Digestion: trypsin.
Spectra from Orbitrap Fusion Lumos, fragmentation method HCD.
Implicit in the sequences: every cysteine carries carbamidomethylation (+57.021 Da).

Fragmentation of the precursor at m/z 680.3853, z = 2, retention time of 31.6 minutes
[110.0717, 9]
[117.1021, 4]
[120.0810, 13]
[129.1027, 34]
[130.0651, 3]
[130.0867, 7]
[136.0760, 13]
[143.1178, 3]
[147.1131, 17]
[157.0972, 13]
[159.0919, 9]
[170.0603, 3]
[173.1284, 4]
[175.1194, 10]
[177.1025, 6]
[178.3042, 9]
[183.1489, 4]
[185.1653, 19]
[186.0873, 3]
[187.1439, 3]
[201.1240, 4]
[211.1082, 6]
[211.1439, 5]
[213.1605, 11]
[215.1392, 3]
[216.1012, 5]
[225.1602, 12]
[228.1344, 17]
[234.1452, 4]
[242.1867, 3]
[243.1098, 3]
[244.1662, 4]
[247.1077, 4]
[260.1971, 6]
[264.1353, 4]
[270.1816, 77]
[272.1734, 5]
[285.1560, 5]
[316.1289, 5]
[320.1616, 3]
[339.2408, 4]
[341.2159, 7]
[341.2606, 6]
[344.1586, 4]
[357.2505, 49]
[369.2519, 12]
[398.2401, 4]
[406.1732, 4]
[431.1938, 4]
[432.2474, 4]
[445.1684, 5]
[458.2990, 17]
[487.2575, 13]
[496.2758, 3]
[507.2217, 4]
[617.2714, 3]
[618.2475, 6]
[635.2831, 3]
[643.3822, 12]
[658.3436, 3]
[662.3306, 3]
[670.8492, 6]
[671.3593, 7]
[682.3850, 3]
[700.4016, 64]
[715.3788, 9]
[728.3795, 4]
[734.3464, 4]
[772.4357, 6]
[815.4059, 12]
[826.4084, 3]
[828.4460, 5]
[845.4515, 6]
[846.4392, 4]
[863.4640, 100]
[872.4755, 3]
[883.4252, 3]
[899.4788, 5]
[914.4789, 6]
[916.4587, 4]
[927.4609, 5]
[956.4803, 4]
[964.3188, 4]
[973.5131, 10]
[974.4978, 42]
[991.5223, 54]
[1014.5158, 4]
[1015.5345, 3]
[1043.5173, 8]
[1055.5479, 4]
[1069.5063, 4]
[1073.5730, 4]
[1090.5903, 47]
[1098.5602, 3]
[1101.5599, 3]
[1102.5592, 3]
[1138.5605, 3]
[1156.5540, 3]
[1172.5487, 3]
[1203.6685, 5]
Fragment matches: 147.1131 -> y(1); 260.1971 -> y(2); 357.2505 -> y(3); 458.2990 -> y(4); 643.3822 -> y(6); 700.4016 -> y(7); 863.4640 -> y(8); 991.5223 -> y(9); 1090.5903 -> y(10); 1203.6685 -> y(11); 157.0972 -> b(2); 270.1816 -> b(3); 369.2519 -> b(4); 130.0867 -> y(1)-NH3; 339.2408 -> y(3)-H2O; 682.3850 -> y(7)-H2O; 845.4515 -> y(8)-H2O; 846.4392 -> y(8)-NH3; 973.5131 -> y(9)-H2O; 974.4978 -> y(9)-NH3; 487.2575 -> y(9)-H2O++; 1073.5730 -> y(10)-NH3; 129.1027 -> a(2); 242.1867 -> a(3); 183.1489 -> internal-PL-CO; 185.1653 -> internal-VI-CO; 186.0873 -> internal-GQ; 211.1439 -> internal-PL; 213.1605 -> internal-VI; 228.1344 -> internal-VQ; 243.1098 -> internal-GGQ; 344.1586 -> internal-GGQT; 406.1732 -> internal-QYGG; 136.0760 -> Imm-Y
Top hit: GVIVQYGGQTPLK (high, 99%)
Modified residues: none; Chemical formula: C62H102N16O18; Theoretical neutral mass: 1358.7558 Da; Intensity explained: 67%; Bond coverage: 10 of 12; Order not shown by the fragments: G1-V2, G8-Q9